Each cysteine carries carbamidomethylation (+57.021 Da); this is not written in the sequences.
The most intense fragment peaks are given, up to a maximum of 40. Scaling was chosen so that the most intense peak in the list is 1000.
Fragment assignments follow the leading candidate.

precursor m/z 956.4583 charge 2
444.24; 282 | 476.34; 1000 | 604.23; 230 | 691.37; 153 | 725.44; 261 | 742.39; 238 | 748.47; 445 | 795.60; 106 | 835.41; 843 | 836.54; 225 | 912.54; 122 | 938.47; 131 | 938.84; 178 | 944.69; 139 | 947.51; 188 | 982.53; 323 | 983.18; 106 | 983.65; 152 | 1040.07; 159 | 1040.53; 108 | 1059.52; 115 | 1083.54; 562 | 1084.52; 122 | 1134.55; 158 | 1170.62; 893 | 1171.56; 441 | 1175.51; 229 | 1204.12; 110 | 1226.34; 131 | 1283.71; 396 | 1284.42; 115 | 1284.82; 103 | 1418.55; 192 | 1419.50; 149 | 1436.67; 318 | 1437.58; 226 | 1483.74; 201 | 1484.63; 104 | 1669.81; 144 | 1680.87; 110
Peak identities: {"y4": 476.34, "y5 +Q": 604.23, "y6 +S": 691.37, "y7 +G": 748.47, "y8 +S": 835.41, "y9 +F": 982.53, "y10 +T": 1083.54, "y11 +S": 1170.62, "y12 +L": 1283.71, "y14 +SL": 1483.74, "y16 +GE": 1669.81, "b7": 742.39, "b14": 1436.67, "b16 +PF": 1680.87, "b7-NH3": 725.44, "b9-H2O": 912.54, "b10-H2O": 1059.52, "p-H2O^2": 947.51, "y8 iso1": 836.54, "y10 iso1": 1084.52, "y11 iso1": 1171.56, "b14 iso1": 1437.58, "y14 iso1": 1484.63}
Suggested sequence: NQGESLLSTFSGSQPFGR
Reliability: very high
Elemental formula: C82H126N24O29; Monoisotopic mass: 1910.9123 Da; Explained intensity: 75%; Bond coverage: 12 of 17; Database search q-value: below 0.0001; Protein: Uncharacterized protein (AB1Y20_013583, A0AB34IFI7); Residues whose order the peaks leave open: N1-Q2, G3-E4, S5-L6, P15-F16, G17-R18

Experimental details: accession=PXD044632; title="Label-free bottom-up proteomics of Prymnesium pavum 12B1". This one is from Prymnesium parvum. Sample details: strain: 12B1; material: lyophilized cell pellet; extract: tryptic peptides (urea/SDS lysate). Protein digestion was performed with trypsin. Spectra were acquired by CID fragmentation; the instrument was Orbitrap Fusion. Low-resolution MS/MS; allow 0.5 m/z on fragment masses.